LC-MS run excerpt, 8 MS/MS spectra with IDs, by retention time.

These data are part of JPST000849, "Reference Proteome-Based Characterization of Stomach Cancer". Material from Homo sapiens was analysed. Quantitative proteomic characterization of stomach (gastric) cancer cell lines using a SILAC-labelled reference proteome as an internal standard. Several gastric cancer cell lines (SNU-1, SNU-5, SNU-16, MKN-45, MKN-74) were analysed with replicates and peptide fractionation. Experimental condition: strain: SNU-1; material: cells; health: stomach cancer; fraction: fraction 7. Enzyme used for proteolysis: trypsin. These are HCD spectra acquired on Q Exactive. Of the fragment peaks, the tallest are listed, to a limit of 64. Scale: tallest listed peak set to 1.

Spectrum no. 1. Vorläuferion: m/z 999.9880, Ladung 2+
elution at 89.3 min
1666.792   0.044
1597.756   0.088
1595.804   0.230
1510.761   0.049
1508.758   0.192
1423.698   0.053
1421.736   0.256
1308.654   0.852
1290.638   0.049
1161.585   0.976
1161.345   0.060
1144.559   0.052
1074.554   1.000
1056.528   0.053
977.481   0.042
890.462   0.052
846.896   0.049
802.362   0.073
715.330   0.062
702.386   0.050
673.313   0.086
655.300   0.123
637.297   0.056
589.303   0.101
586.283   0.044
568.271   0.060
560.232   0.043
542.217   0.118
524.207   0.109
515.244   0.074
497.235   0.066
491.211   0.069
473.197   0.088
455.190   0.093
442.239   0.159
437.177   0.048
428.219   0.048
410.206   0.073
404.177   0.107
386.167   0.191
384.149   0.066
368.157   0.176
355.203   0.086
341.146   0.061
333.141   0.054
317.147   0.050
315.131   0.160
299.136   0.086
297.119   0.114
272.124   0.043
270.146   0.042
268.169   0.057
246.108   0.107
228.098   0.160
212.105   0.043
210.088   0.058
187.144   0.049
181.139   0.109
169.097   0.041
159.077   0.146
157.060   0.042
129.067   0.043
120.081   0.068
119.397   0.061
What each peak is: 181.139 -> y_1+ +R[Label:13C(6)] | 268.169 -> y_2+ +S | 355.203 -> y_3+ +S | 442.239 -> y_4+ +S | 589.303 -> y_5+ +F | 702.386 -> y_6+ +L | 890.462 -> y_8+ +ST | 1074.554 -> y_10+ +PS | 1161.585 -> y_11+ +S | 1308.654 -> y_12+ +F | 1421.736 -> y_13+ +L | 1508.758 -> y_14+ +S | 1595.804 -> y_15+ +S | 159.077 -> b_2+ +SA | 246.108 -> b_3+ +S | 333.141 -> b_4+ +S | 404.177 -> b_5+ +A | 491.211 -> b_6+ +S | 1056.528 -> y_10-H2O+ | 1144.559 -> y_11-NH3+ | 1290.638 -> y_12-H2O+ | 228.098 -> b_3-H2O+ | 315.131 -> b_4-H2O+ | 386.167 -> b_5-H2O+ | 473.197 -> b_6-H2O+ | 560.232 -> b_7-H2O+ | 673.313 -> b_8-H2O+ | 272.124 -> SPS internal | 317.147 -> ASSA internal | 120.081 -> imm. F
Best match: SASSASSLFSPSSTLFSSSR[Label:13C(6)] (0.99)
PTMs: a heavy SILAC label on R20; Chemical formula: C78[13C]6H133N23O33; Calculated mass: 1997.9637 Da; Explained intensity: 71%; Cleavages seen: 16 of 19; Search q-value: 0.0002

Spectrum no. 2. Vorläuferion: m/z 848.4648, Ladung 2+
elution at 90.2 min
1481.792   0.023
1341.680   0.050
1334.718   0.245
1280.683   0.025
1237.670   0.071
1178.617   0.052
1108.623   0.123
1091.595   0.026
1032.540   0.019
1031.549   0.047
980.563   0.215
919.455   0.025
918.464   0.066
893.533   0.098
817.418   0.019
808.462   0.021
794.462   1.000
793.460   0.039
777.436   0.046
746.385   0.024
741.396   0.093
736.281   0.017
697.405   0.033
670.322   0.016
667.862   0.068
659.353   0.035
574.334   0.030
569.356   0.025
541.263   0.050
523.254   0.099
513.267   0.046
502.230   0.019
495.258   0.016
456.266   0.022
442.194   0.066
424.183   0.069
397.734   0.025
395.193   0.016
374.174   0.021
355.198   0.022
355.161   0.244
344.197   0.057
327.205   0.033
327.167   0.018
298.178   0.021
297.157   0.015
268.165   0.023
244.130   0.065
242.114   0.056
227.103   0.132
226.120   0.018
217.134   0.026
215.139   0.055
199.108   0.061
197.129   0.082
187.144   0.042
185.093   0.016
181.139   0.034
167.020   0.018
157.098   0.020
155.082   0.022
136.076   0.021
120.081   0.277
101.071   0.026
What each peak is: 181.139 -> y_1+ +R[Label:13C(6)] | 456.266 -> y_3+ +QF | 569.356 -> y_4+ +L | 697.405 -> y_6+ +GA | 794.462 -> y_7+ +P | 397.734 -> y_7++ | 893.533 -> y_8+ +V | 980.563 -> y_9+ +S | 1108.623 -> y_10+ +Q | 1237.670 -> y_11+ +E | 1334.718 -> y_12+ +P | 667.862 -> y_12++ | 1481.792 -> y_13+ +F | 741.396 -> y_13++ | 215.139 -> b_2+ +LT | 777.436 -> y_7-NH3+ | 1091.595 -> y_10-NH3+ | 659.353 -> y_12-NH3++ | 197.129 -> b_2-H2O+ | 344.197 -> b_3-H2O+ | 187.144 -> a_2+ | 155.082 -> PG internal | 199.108 -> PE-CO internal | 226.120 -> PGA internal | 227.103 -> PE internal | 355.161 -> PEQ internal | 374.174 -> FPE internal | 442.194 -> PEQS internal | 502.230 -> FPEQ internal | 541.263 -> PEQSV internal | 101.071 -> imm. Q | 120.081 -> imm. F
Best match: LTFPEQSVPGALQFR[Label:13C(6)] (0.99)
PTMs: a heavy SILAC label on R15; Chemical formula: C72[13C]6H120N20O22; Calculated mass: 1694.9087 Da; Explained intensity: 76%; Cleavages seen: 11 of 14; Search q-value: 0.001

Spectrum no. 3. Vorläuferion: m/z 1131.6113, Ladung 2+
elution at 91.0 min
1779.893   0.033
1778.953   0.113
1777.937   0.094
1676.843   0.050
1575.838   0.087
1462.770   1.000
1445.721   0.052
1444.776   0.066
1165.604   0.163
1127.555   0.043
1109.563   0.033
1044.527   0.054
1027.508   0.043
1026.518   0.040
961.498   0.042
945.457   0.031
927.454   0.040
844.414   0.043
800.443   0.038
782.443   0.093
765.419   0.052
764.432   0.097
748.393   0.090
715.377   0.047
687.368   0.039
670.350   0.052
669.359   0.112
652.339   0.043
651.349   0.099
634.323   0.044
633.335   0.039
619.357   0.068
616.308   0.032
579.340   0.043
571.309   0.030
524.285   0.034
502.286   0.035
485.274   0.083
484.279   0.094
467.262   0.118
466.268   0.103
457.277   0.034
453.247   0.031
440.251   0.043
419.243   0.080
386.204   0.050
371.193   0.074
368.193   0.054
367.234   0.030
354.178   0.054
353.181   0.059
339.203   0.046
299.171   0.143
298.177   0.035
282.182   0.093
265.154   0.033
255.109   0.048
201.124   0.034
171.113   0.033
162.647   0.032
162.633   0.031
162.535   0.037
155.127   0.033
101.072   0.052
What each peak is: 155.127 -> y_1+ +K[Label:13C(6)15N(2)] | 419.243 -> y_3+ +TY | 619.357 -> y_5+ +TV | 748.393 -> y_6+ +E | 961.498 -> y_8+ +NV | 1165.604 -> y_10+ +GF | 1462.770 -> y_13+ +PTV | 1575.838 -> y_14+ +I | 1777.937 -> y_16+ +TT | 171.113 -> b_2+ +LG | 299.171 -> b_3+ +Q | 386.204 -> b_4+ +S | 485.274 -> b_5+ +V | 687.368 -> b_7+ +TT | 800.443 -> b_8+ +I | 1444.776 -> y_13-H2O+ | 1445.721 -> y_13-NH3+ | 368.193 -> b_4-H2O+ | 467.262 -> b_5-H2O+ | 669.359 -> b_7-H2O+ | 670.350 -> b_7-NH3+ | 782.443 -> b_8-H2O+ | 457.277 -> a_5+ | 201.124 -> VT internal | 298.177 -> PTV internal | 616.308 -> PTVGFN internal | 101.072 -> imm. Q | 1778.953 -> y_16+ iso1
Best match: LGQSVTTIPTVGFNVETVTYK[Label:13C(6)15N(2)] (0.99)
PTMs: a heavy SILAC label on K21; Chemical formula: C96[13C]6H164N22[15N]2O33; Calculated mass: 2261.2035 Da; Explained intensity: 62%; Cleavages seen: 12 of 20; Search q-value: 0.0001

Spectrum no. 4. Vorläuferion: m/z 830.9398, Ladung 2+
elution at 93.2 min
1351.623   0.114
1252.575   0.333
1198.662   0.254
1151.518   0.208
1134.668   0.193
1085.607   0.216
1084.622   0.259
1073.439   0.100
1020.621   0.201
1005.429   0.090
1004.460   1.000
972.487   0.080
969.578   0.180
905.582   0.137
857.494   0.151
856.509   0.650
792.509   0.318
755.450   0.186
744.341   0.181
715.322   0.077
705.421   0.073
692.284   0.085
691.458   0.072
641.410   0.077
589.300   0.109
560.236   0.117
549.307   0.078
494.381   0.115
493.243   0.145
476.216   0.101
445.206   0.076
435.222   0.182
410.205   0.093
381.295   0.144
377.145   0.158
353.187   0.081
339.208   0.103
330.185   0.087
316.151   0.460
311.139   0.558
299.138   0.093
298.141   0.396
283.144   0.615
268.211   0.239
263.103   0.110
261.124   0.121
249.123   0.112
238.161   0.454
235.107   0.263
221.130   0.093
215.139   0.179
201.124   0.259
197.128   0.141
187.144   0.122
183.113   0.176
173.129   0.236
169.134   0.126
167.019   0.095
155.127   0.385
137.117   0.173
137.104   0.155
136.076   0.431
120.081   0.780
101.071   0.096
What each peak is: 155.127 -> y_1+ +K[Label:13C(6)15N(2)] | 268.211 -> y_2+ +L | 381.295 -> y_3+ +L | 494.381 -> y_4+ +L | 641.410 -> y_5+ +M[Oxidation] | 755.450 -> y_6+ +N | 856.509 -> y_7+ +T | 969.578 -> y_8+ +I | 1084.622 -> y_9+ +D | 1198.662 -> y_10+ +N | 201.124 -> b_2+ +LS | 316.151 -> b_3+ +D | 692.284 -> b_6+ +FND | 137.117 -> y_1-H2O+ | 691.458 -> y_6-CH4SO+ | 792.509 -> y_7-CH4SO+ | 1020.621 -> y_9-CH4SO+ | 1134.668 -> y_10-CH4SO+ | 183.113 -> b_2-H2O+ | 298.141 -> b_3-H2O+ | 445.206 -> b_4-H2O+ | 560.236 -> b_5-NH3+ | 173.129 -> a_2+ | 377.145 -> DFN internal | 476.216 -> ITNM[Oxidation] internal | 120.081 -> imm. F
Best match: LSDFNDITNM[Oxidation]LLLK[Label:13C(6)15N(2)] (0.99)
PTMs: oxidation on M10 and a heavy SILAC label on K14; Chemical formula: C67[13C]6H121N15[15N]2O24S; Calculated mass: 1659.8633 Da; Explained intensity: 46%; Cleavages seen: 12 of 13; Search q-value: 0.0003

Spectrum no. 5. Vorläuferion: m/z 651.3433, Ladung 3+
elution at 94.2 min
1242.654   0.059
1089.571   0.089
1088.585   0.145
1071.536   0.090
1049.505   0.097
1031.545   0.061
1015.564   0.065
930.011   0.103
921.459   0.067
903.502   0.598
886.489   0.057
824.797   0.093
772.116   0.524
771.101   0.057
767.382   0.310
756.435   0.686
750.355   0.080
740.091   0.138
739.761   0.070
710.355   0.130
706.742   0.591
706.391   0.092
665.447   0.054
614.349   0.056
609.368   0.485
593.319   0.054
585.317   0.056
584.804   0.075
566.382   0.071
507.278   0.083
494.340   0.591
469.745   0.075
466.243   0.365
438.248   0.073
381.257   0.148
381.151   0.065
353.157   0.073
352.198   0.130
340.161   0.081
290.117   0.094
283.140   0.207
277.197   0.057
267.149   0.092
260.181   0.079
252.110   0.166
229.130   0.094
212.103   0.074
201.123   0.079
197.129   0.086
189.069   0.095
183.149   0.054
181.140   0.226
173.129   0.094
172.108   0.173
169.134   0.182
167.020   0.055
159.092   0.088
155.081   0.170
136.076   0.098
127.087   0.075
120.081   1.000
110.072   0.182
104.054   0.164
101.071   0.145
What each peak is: 181.140 -> y_1+ +R[Label:13C(6)] | 381.257 -> y_3+ +SI | 494.340 -> y_4+ +L | 609.368 -> y_5+ +D | 756.435 -> y_6+ +F | 903.502 -> y_7+ +F | 1031.545 -> y_8+ +Q | 1088.585 -> y_9+ +G | 593.319 -> y_10++ +P | 1242.654 -> y_11+ +G | 352.198 -> b_3+ +ITH | 466.243 -> b_4+ +N | 710.355 -> b_6+ +PF | 767.382 -> b_7+ +G | 921.459 -> b_9+ +PG | 1049.505 -> b_10+ +Q | 277.197 -> y_2-NH3+ | 886.489 -> y_7-NH3+ | 507.278 -> y_8-H2O++ | 584.804 -> y_10-NH3++ | 197.129 -> b_2-H2O+ | 750.355 -> b_7-NH3+ | 438.248 -> a_4+ | 127.087 -> GP-CO internal | 155.081 -> GP internal | 173.129 -> LS-CO internal | 201.123 -> LS internal | 212.103 -> NP internal | 252.110 -> HN internal | 283.140 -> PGQ internal | 340.161 -> GPGQ internal | 353.157 -> THN internal | 101.071 -> imm. Q | 110.072 -> imm. H | 120.081 -> imm. F
Best match: ITHNPFGPGQFFDLSIR[Label:13C(6)] (0.99)
PTMs: a heavy SILAC label on R17; Chemical formula: C85[13C]6H132N24O24; Calculated mass: 1951.0048 Da; Explained intensity: 66%; Cleavages seen: 12 of 16; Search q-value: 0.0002

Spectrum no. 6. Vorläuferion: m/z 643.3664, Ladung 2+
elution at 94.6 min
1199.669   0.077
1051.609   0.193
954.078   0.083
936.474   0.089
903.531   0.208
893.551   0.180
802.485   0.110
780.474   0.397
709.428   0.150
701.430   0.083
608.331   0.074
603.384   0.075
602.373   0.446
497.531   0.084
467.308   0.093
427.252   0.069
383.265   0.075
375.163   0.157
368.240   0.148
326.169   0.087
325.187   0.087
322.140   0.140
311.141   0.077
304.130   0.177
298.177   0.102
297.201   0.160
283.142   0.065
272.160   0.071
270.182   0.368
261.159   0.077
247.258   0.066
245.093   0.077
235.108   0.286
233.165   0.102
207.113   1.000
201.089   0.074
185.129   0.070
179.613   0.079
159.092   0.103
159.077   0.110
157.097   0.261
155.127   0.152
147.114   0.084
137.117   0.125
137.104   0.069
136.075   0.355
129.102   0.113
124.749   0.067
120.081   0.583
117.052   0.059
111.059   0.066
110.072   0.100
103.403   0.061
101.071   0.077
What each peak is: 155.127 -> y_1+ +K[Label:13C(6)15N(2)] | 297.201 -> y_3+ +AA | 368.240 -> y_4+ +A | 467.308 -> y_5+ +V | 709.428 -> y_7+ +EL | 780.474 -> y_8+ +A | 893.551 -> y_9+ +L | 1051.609 -> y_11+ +SA | 235.108 -> b_2+ +SF | 322.140 -> b_3+ +S | 137.117 -> y_1-H2O+ | 304.130 -> b_3-H2O+ | 375.163 -> b_4-H2O+ | 207.113 -> a_2+ | 159.077 -> SA internal | 185.129 -> AL internal | 201.089 -> AE internal | 272.160 -> SAL internal | 120.081 -> imm. F
Best match: SFSALAELVAAAK[Label:13C(6)15N(2)] (0.99)
PTMs: a heavy SILAC label on K13; Chemical formula: C52[13C]6H96N12[15N]2O18; Calculated mass: 1284.7169 Da; Explained intensity: 51%; Cleavages seen: 9 of 12; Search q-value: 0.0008

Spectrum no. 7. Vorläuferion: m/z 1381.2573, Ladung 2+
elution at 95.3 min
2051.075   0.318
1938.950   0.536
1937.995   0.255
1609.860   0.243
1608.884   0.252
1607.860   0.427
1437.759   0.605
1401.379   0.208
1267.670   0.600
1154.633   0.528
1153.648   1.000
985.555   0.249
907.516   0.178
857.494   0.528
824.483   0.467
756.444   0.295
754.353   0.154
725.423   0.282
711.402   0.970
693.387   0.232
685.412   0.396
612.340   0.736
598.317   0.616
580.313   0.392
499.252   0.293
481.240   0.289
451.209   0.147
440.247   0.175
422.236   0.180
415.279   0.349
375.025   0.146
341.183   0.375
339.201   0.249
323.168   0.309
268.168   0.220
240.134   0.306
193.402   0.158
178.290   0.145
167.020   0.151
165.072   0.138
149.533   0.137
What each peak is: 415.279 -> y_3+ +FLK[Label:13C(6)15N(2)] | 685.412 -> y_6+ +GNV | 756.444 -> y_7+ +A | 857.494 -> y_8+ +T | 985.555 -> y_9+ +Q | 1153.648 -> y_11+ +PA | 1267.670 -> y_12+ +N | 1937.995 -> y_19+ | 2051.075 -> y_20+ +I | 268.168 -> b_3+ +VPA | 339.201 -> b_4+ +A | 440.247 -> b_5+ +T | 598.317 -> b_7+ +SA | 711.402 -> b_8+ +I | 824.483 -> b_9+ +I | 1608.884 -> b_17+ | 422.236 -> b_5-H2O+ | 580.313 -> b_7-H2O+ | 693.387 -> b_8-H2O+ | 907.516 -> b_10-H2O+ | 240.134 -> PAA internal | 341.183 -> PAAT internal | 499.252 -> PAATSA internal
Best match: VPAATSAIITNDGIGINPAQTAGNVFLK[Label:13C(6)15N(2)] (0.90)
PTMs: a heavy SILAC label on K28; Chemical formula: C116[13C]6H201N31[15N]2O39; Calculated mass: 2760.4901 Da; Explained intensity: 62%; Cleavages seen: 13 of 27; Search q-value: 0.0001

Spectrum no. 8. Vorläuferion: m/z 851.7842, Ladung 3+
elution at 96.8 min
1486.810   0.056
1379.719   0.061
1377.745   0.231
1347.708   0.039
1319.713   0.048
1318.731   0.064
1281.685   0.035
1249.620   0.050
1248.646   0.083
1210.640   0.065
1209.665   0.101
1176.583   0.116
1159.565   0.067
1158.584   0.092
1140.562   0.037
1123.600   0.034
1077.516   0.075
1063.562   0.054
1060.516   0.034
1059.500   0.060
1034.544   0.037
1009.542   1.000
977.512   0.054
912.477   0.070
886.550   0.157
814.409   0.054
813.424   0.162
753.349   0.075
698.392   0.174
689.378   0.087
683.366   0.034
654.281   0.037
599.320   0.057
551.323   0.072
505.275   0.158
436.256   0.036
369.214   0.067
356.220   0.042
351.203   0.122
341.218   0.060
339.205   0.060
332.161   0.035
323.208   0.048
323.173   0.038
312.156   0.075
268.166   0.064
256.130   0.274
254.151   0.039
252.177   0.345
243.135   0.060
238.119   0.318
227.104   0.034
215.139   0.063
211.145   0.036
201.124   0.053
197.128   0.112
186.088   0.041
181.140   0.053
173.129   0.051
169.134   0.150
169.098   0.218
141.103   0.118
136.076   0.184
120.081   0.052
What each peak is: 181.140 -> y_1+ +R[Label:13C(6)] | 252.177 -> y_2+ +A | 551.323 -> y_5+ +AID | 698.392 -> y_6+ +F | 813.424 -> y_7+ +D | 912.477 -> y_8+ +V | 1009.542 -> y_9+ +P | 505.275 -> y_9++ | 1209.665 -> y_11+ +SL | 1377.745 -> y_13+ +PA | 689.378 -> y_13++ | 201.124 -> b_2+ +VT | 683.366 -> b_8+ | 1077.516 -> b_12+ | 1176.583 -> b_13+ +V | 254.151 -> b_3-H2O+ | 1059.500 -> b_12-H2O+ | 1158.584 -> b_13-H2O+ | 173.129 -> a_2+ | 141.103 -> PA-CO internal | 169.098 -> PA internal | 169.134 -> VP-CO internal | 197.128 -> VP internal | 211.145 -> LP internal | 238.119 -> PAS-H2O internal | 256.130 -> PAS internal | 268.166 -> PGL internal | 312.156 -> PVD internal | 369.214 -> PASL internal | 120.081 -> imm. F | 136.076 -> imm. Y
Best match: VTASGPGLSSYGVPASLPVDFAIDAR[Label:13C(6)] (0.90)
PTMs: a heavy SILAC label on R26; Chemical formula: C108[13C]6H179N29O37; Calculated mass: 2552.3218 Da; Explained intensity: 72%; Cleavages seen: 12 of 25; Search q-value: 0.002